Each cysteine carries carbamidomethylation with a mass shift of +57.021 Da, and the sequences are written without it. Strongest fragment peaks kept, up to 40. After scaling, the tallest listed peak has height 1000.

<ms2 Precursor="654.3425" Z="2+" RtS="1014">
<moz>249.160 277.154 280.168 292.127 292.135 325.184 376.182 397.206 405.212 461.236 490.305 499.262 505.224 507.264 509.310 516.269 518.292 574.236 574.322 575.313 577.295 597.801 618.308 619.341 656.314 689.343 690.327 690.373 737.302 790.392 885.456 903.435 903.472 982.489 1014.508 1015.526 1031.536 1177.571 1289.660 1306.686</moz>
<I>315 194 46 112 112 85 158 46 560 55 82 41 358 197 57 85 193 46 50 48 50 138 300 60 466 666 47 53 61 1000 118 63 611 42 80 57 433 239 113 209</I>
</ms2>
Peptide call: LYQLTALENDK
Assignment confidence: 99%
Mods: none; Formula: C58H94N14O20; Monoisotopic mass: 1306.6769 Da; Precursor mass error: -4.9 ppm; Bonds covered: 8 of 10; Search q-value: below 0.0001; Protein: DNA topoisomerase (ATP-hydrolyzing) (Amuc_1286, B2URM6); Observed mass: 1306.670 Da; Residues whose order the peaks leave open: N9-K11
Peaks accounted for:
  376.182 y3
  505.224 y4
  618.308 y5
  689.343 y6
  790.392 y7
  903.472 y8
  1031.536 y9
  516.269 y9^2
  597.801 y10^2
  277.154 b2
  405.212 b3
  518.292 b4
  619.341 b5
  690.373 b6
  885.456 y8-H2O
  1014.508 y9-NH3
  507.264 y9-H2O^2
  1177.571 y10-NH3
  249.160 a2
  292.127 internal-YQ

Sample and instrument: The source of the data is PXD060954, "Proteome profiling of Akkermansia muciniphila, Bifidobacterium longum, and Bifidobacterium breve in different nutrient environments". In terms of species, the sample is from Akkermansia muciniphila ATCC BAA-835. Conditions of this sample: strain: ATCC BAA-835; treatment: monoculture; medium: BHI base medium; material: cell pellet; time: 24 h. Digestion was done with trypsin. Mass spectrometer: timsTOF Pro.